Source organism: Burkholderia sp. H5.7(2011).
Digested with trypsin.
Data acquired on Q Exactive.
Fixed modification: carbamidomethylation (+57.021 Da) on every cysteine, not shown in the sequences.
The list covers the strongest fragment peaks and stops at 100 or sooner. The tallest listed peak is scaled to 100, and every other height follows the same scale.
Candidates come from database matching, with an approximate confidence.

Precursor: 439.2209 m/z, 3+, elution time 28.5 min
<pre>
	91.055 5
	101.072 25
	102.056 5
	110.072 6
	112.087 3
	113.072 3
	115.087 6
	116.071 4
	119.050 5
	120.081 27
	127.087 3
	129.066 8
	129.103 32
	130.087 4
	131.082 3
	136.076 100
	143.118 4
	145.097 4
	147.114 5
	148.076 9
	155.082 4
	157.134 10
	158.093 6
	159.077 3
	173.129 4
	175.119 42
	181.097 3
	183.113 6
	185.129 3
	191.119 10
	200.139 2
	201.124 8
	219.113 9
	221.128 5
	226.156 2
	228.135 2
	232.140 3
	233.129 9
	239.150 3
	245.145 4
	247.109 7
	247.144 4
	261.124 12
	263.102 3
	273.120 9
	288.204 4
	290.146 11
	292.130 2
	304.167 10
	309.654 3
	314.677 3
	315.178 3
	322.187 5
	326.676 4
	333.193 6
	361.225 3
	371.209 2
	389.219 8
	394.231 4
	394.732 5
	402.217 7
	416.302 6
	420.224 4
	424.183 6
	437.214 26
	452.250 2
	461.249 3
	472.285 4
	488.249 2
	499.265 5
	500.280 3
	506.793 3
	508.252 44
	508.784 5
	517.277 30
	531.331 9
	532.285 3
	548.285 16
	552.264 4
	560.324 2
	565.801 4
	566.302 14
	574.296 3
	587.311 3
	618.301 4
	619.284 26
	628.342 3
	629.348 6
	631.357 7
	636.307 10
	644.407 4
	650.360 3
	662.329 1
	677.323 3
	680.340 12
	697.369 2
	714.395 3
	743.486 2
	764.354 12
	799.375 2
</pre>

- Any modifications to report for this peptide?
  No, there is none to report.

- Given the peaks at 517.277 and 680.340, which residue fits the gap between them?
  The residue mass of tyrosine (Y) is 163.063, which matches the gap of 163.063.

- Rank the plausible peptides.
  GAKPYYQAFDR
Estimated confidence: confident
Other possibilities: none found

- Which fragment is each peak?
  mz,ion
136.076,immonium Y
508.252,y_4
175.119,y_1
517.277,b_5
120.081,immonium F
437.214,y_3
619.284,y_5-NH3
101.072,a_2
680.340,b_6
261.124,PY internal
290.146,y_2
636.307,y_5
233.129,PY-CO internal
219.113,y_3^2
273.120,y_2-NH3
129.066,b_2
389.219,KPY internal
158.093,y_1-NH3
499.265,b_5-H2O
618.301,y_5-H2O
239.150,b_3-H2O
309.654,y_5-H2O^2
112.087,immonium R-NH3
263.102,FD internal
292.130,YQ internal
799.375,y_6
226.156,KP internal
200.139,AK internal
662.329,b_6-H2O

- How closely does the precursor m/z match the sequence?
  Using the theoretical m/z of 439.2192, one obtains an error of +3.9 ppm.

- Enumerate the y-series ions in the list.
  y1, y2, y3, y4, y5 and y6.